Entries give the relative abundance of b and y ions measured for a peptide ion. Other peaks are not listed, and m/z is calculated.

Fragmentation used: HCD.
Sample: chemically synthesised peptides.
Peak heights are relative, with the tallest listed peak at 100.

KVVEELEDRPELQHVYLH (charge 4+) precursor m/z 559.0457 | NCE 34
156.077 (100) [y1]
228.171 (8) [b2]
269.161 (23) [y2]
327.239 (4) [b3]
334.679 (17) [y5(2+)]
431.235 (3) [y10(3+)]
432.224 (26) [y3]
455.251 (3) [y7(2+)]
456.282 (3) [b4]
469.577 (7) [y11(3+)]
512.592 (2) [y12(3+)]
531.293 (21) [y4]
550.286 (6) [y13(3+)]
568.298 (14) [y9(2+)]
585.324 (3) [b5]
593.300 (5) [y14(3+)]
601.320 (5) [b15(3+)]
636.315 (8) [y15(3+)]
646.349 (8) [y10(2+)]
655.674 (4) [b16(3+)]
662.841 (11) [b11(2+)]
668.352 (14) [y5]
669.337 (22) [y16(3+)]
693.369 (2) [b17(3+)]
698.408 (3) [b6]
702.360 (3) [y17(3+)]
703.862 (9) [y11(2+)]
719.383 (11) [b12(2+)]
768.384 (15) [y12(2+)]
783.412 (21) [b13(2+)]
824.926 (17) [y13(2+)]
827.451 (2) [b7]
851.942 (5) [b14(2+)]
889.447 (26) [y14(2+)]
953.968 (30) [y15(2+)]
1003.503 (6) [y16(2+)]

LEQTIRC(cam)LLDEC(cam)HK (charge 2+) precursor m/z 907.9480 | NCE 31
147.113 (16) [y1]
284.172 (43) [y2]
444.202 (39) [y3]
573.245 (59) [y4]
621.829 (8) [b10(2+)]
688.272 (14) [y5]
741.425 (13) [b6]
786.885 (28) [y12(2+)]
801.356 (14) [y6]
834.895 (39) [b13(2+)]
851.406 (9) [y13(2+)]
1014.540 (11) [b8]
1074.471 (12) [y8]
1127.624 (25) [b9]
1230.572 (7) [y9]
1242.651 (100) [b10]
1371.694 (46) [b11]
1531.724 (59) [b12]

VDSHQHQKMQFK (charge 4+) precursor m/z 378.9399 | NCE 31
147.113 (71) [y1]
215.103 (15) [b2]
294.181 (69) [y2]
341.191 (8) [y5(2+)]
404.542 (94) [y9(3+)]
405.221 (73) [y6(2+)]
422.240 (16) [y3]
433.552 (88) [y10(3+)]
471.895 (100) [y11(3+)]
473.750 (30) [y7(2+)]
537.779 (14) [y8(2+)]
546.256 (3) [b9(2+)]
553.280 (96) [y4]
567.252 (3) [b5]
606.309 (42) [y9(2+)]
649.825 (8) [y10(2+)]
681.375 (61) [y5]
809.434 (20) [y6]
946.493 (10) [y7]

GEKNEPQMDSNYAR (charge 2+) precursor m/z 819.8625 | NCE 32
175.119 (8) [y1]
315.166 (3) [b3]
429.209 (11) [b4]
541.240 (8) [y9(2+)]
558.252 (18) [b5]
610.294 (21) [y5]
725.321 (7) [y6]
726.830 (12) [y12(2+)]
856.362 (6) [y7]
984.420 (2) [y8]
1081.473 (100) [y9]
1210.516 (17) [y10]
1324.559 (19) [y11]

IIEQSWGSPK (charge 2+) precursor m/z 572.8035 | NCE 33
147.113 (10) [y1]
227.175 (29) [b2]
244.166 (42) [y2]
331.198 (17) [y3]
356.218 (4) [b3]
388.219 (26) [y4]
574.298 (17) [y5]
661.330 (38) [y6]
789.389 (25) [y7]
918.432 (100) [y8]
1031.516 (23) [y9]

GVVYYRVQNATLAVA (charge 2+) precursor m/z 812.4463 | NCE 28
157.097 (19) [b2]
189.123 (58) [y2]
256.166 (58) [b3]
260.160 (19) [y3]
419.229 (12) [b4]
540.285 (15) [b9(2+)]
575.804 (62) [b10(2+)]
626.328 (100) [b11(2+)]
682.870 (62) [b12(2+)]
718.388 (65) [b13(2+)]
837.462 (27) [b7]
965.520 (46) [b8]
1079.563 (23) [b9]
1150.600 (31) [b10]
1251.648 (73) [b11]
1364.732 (38) [b12]
1368.727 (12) [y12]
1435.769 (58) [b13]

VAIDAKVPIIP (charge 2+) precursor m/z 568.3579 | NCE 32
116.071 (100) [y1]
171.113 (14) [b2]
229.155 (14) [y2]
284.197 (2) [b3]
397.742 (9) [b8(2+)]
399.224 (3) [b4]
439.292 (4) [y4]
454.284 (1) [b9(2+)]
470.261 (6) [b5]
598.356 (9) [b6]
697.424 (27) [b7]
794.477 (3) [b8]
852.519 (1) [y8]
907.561 (24) [b9]
1020.645 (12) [b10]

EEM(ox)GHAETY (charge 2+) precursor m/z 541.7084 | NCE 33
182.081 (100) [y1]
259.092 (5) [b2]
283.129 (45) [y2]
483.209 (2) [y4]
600.208 (6) [b5]
620.267 (2) [y5]
671.245 (9) [b6]
677.289 (6) [y6]
800.288 (14) [b7]
824.324 (6) [y7]
901.336 (7) [b8]

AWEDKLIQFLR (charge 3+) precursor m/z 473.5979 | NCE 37
175.119 (35) [y1]
258.124 (27) [b2]
288.203 (13) [y2]
372.190 (2) [b6(2+)]
387.166 (1) [b3]
435.271 (37) [y3]
459.300 (9) [y7(2+)]
502.193 (2) [b4]
516.814 (4) [y8(2+)]
563.330 (83) [y4]
581.335 (7) [y9(2+)]
630.288 (1) [b5]
676.414 (100) [y5]
743.372 (5) [b6]
789.498 (62) [y6]
856.456 (1) [b7]
917.593 (8) [y7]
1032.620 (6) [y8]
1161.663 (3) [y9]

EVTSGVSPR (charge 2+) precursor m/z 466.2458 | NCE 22
175.119 (1) [y1]
229.118 (39) [b2]
272.172 (17) [y2]
301.666 (9) [y6(2+)]
330.166 (7) [b3]
352.190 (45) [y7(2+)]
359.204 (92) [y3]
401.725 (2) [y8(2+)]
417.198 (2) [b4]
458.272 (22) [y4]
474.219 (2) [b5]
515.294 (70) [y5]
573.288 (2) [b6]
602.326 (60) [y6]
703.373 (100) [y7]

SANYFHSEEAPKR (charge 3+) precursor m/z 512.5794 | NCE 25
159.076 (22) [b2]
175.119 (3) [y1]
200.637 (1) [y3(2+)]
236.156 (3) [y4(2+)]
273.119 (5) [b3]
300.677 (2) [y5(2+)]
400.267 (4) [y3]
408.714 (2) [y7(2+)]
436.183 (3) [b4]
471.304 (3) [y4]
477.244 (13) [y8(2+)]
550.778 (26) [y9(2+)]
600.346 (2) [y5]
632.309 (26) [y10(2+)]
681.310 (6) [b12(2+)]
689.331 (100) [y11(2+)]
724.849 (9) [y12(2+)]
729.389 (1) [y6]
816.421 (5) [y7]
953.480 (2) [y8]
1065.427 (1) [b9]

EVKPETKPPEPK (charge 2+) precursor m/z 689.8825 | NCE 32
147.113 (4) [y1]
229.118 (3) [b2]
244.166 (33) [y2]
357.213 (3) [b3]
511.779 (19) [y9(2+)]
567.314 (46) [y5]
575.827 (27) [y10(2+)]
616.830 (3) [b11(2+)]
625.361 (3) [y11(2+)]
695.409 (3) [y6]
796.456 (7) [y7]
812.451 (3) [b7]
925.499 (5) [y8]
1022.552 (100) [y9]
1135.599 (7) [b10]
1150.647 (3) [y10]